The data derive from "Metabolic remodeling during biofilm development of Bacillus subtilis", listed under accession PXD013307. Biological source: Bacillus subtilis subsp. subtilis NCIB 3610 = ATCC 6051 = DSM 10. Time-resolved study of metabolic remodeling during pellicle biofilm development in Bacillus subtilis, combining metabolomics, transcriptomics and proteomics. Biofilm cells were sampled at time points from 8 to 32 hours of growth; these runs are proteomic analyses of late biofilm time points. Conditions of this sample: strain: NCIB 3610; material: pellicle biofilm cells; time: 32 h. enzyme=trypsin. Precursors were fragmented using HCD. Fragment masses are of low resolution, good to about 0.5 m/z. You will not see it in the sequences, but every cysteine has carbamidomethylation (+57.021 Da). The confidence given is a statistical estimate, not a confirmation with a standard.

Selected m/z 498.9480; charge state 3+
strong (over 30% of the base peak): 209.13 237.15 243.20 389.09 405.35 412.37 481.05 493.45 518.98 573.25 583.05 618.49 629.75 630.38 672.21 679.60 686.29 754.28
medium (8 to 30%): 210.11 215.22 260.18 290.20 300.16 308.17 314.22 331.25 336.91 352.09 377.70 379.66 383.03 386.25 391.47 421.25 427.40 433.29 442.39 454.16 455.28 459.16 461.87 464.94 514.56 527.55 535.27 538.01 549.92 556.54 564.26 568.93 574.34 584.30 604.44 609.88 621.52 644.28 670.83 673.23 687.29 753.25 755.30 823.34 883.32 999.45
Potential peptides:
1. HVALNHHINQALK, probability 0.99
Mods: none | Molecular formula: C66H107N23O17 | Calculated monoisotopic mass: 1493.8215 Da | Matched intensity: 57% | Protein match: Protein translocase subunit SecA (secA, P28366) | Protein positions: 283-295 | Species: Bacillus subtilis | Measured neutral mass: 1493.822 Da
Labelled peaks: 209.13 is a2, 583.05 is b10++, 237.15 is b2, 618.49 is b11++, 412.37 is y7++, 686.29 is y6, 679.60 is y12++, 629.75 is y11++, 518.98 is b9++, 481.05 is y8++, 672.21 is b6, 405.35 is b7++, 573.25 is y5, 389.09 is b10+++, 823.34 is y7, 535.27 is b5, 260.18 is y2, 461.87 is b8++, 687.29 is y6 iso1, 673.23 is b6 iso1, 331.25 is y3, 336.91 is b6++, 308.17 is b3, 459.16 is y4, 538.01 is y9++, 421.25 is b4